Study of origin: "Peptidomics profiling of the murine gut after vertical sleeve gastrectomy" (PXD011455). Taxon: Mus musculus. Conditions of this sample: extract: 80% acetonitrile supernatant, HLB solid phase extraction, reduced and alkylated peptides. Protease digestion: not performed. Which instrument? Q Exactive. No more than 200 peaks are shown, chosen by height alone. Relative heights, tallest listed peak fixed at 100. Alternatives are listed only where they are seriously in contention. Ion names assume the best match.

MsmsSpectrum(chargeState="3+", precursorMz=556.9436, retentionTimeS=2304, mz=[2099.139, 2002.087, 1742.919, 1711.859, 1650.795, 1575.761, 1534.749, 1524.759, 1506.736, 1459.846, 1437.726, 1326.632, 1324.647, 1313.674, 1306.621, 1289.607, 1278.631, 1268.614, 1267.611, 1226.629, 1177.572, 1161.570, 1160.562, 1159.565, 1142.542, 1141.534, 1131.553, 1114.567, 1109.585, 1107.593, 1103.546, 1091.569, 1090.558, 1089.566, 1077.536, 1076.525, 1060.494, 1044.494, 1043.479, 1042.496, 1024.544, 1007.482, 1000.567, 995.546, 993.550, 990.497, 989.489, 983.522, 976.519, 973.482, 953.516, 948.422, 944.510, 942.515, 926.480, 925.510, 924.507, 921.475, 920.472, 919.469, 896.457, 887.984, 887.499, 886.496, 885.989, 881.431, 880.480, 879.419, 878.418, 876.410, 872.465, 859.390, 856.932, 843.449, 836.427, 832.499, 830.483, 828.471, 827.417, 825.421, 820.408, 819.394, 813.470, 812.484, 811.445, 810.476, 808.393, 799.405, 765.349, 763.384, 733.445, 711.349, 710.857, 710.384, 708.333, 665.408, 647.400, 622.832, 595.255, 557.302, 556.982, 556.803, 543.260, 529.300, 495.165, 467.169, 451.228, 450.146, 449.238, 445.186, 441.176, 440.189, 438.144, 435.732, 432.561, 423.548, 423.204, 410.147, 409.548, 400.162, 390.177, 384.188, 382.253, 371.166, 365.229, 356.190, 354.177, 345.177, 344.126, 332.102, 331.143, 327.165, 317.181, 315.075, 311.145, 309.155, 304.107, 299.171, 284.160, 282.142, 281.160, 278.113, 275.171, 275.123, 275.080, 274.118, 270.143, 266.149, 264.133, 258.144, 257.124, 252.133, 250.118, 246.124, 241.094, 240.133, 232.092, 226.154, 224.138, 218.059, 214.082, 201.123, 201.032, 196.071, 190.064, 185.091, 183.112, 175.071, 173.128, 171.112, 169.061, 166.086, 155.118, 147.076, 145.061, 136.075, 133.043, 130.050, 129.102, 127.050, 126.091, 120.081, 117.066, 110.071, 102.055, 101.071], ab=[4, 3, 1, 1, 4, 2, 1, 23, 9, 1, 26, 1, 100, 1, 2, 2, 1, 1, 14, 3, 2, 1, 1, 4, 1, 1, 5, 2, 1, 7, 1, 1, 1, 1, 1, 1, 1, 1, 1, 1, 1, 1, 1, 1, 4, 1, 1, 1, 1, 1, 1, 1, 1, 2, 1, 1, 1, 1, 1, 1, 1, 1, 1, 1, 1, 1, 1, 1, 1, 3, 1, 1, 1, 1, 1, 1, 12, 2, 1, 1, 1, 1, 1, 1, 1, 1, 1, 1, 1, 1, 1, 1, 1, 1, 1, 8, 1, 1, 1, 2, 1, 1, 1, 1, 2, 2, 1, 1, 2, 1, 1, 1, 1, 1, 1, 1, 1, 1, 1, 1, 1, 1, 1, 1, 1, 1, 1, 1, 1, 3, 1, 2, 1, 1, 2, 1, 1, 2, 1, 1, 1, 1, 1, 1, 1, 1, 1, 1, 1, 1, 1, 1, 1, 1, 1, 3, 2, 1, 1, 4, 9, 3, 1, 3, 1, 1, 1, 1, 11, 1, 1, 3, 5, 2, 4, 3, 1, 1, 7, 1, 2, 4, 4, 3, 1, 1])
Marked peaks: {"117.066": "a2", "120.081": "immonium F", "127.050": "b2-H2O", "133.043": "immonium C(cam)", "136.075": "immonium Y", "145.061": "b2", "147.076": "int(SS-CO)", "166.086": "y1", "171.112": "int(LG)", "173.128": "int(SL-CO)", "175.071": "int(SS)", "183.112": "int(SL-H2O)", "185.091": "int(PS)", "190.064": "int(GC[+57.0215]-CO)", "201.123": "int(SL)", "214.082": "b3-H2O", "218.059": "int(GC[+57.0215])", "226.154": "int(KP)", "232.092": "b3", "240.133": "int(SLG-H2O)", "250.118": "int(NY-CO)", "258.144": "int(SLG)", "266.149": "int(PSV-H2O)", "275.080": "int(C[+57.0215]N)", "278.113": "int(NY)", "284.160": "int(PSV)", "317.181": "a4", "327.165": "b4-H2O", "331.143": "int(LGC[+57.0215])", "332.102": "int(GC[+57.0215]N)", "345.177": "b4", "382.253": "int(PRK)", "384.188": "b5-H2O", "438.144": "int(C[+57.0215]NY)", "445.186": "int(LGC[+57.0215]N)", "449.238": "y4", "495.165": "int(GC[+57.0215]NY)", "665.408": "int(PRKPSV)", "710.857": "y12-NH3 2+", "830.483": "y7", "976.519": "y8-NH3", "993.550": "y8", "1090.558": "y9-NH3", "1091.569": "y9-NH3 iso1", "1107.593": "y9", "1267.611": "y10", "1268.614": "y10 iso1", "1306.621": "y11-H2O", "1324.647": "y11", "1437.726": "y12", "1506.736": "y13-H2O", "1524.759": "y13"}
Best match: GSSLGC[+57.0215]NYPRKPSVF
Confidence: very strong, 99%
Modified residues: carbamidomethylation on C6 | Monoisotopic mass: 1667.8090 Da | Error: -0.0 ppm | Matched intensity: 71% | Backbone bonds with an ion: 9 of 14 | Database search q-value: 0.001 | Taxon: Mus musculus | Order not fixed by the main ion series: G1-S2, P9-K11, P12-V14